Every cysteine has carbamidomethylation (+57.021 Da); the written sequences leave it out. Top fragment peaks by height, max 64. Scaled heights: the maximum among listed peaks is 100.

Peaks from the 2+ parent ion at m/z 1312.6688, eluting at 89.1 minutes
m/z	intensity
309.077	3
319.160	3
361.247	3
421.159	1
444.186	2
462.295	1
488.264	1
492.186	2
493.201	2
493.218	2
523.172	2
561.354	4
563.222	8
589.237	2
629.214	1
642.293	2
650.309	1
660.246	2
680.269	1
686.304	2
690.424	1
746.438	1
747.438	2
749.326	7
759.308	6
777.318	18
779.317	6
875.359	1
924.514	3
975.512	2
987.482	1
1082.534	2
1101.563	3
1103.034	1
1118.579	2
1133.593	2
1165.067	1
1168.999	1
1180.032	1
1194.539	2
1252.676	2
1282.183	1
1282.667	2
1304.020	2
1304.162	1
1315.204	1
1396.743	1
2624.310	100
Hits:
#1 M(+15.99)CLAADVPLIESGTAGYLGQVTTIK (prob. 90%)
Modifications: oxidation on M1 | Molecular formula: C114H190N28O38S2 | Mass error: -0.3 ppm | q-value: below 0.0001 | Neutral mass: 2623.323 Da | Stretches of unproven order: M1-L3, D6-V7, P8-L9, I10-L18, G19-Q20, T23-K25
Annotation:
b7	777.318
b5	563.222
b7-18	759.308
y5	561.354
y3	361.247
y18^2	924.514
b10-18	1082.534
b6-18	660.246
b4	492.186
y4	462.295
precursor-17^2	1304.162
b3	421.159
y7	746.438
b9	987.482

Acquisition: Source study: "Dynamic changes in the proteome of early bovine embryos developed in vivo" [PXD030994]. Organism of origin: Bos taurus. Sample conditions: strain: Holstein (donor dams); material: pooled embryos; setting: developed in vivo; time: blastocyst. enzyme=trypsin. Spectra from timsTOF Pro.